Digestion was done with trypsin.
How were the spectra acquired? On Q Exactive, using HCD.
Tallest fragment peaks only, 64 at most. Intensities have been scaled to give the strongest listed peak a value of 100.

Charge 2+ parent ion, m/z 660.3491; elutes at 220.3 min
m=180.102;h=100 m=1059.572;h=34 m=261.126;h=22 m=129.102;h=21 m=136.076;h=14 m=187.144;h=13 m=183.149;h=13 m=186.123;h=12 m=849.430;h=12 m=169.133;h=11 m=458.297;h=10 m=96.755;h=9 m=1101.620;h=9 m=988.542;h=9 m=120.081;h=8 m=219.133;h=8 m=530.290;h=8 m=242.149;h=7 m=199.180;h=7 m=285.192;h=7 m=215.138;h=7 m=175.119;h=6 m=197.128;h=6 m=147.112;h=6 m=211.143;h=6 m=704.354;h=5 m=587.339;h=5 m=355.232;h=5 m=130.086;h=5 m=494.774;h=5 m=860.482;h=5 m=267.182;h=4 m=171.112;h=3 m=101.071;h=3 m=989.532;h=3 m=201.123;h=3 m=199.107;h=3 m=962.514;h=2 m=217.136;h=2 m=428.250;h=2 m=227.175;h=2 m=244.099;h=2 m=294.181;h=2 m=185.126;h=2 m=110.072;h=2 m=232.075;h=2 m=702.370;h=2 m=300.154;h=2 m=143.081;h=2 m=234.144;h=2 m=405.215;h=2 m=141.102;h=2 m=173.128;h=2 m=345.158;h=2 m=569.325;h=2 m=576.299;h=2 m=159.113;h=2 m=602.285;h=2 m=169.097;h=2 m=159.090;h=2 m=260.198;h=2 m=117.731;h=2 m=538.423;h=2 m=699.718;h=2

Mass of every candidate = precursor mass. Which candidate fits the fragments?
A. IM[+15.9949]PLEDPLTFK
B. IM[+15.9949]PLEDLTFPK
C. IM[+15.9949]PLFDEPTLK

The peptide is IM[+15.9949]PLFDEPTLK (C).

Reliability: 0.99
Labelled peaks:
120.081 → imm F
129.102 → y1-H2O
130.086 → y1-NH3
147.112 → y1
197.128 → b2-CH4SO
260.198 → y2
261.126 → b2
294.181 → b3-CH4SO
458.297 → y4
530.290 → y9 2+
569.325 → y5-H2O
587.339 → y5
602.285 → int. PLFDE
702.370 → y6
849.430 → y7
962.514 → y8
1059.572 → y9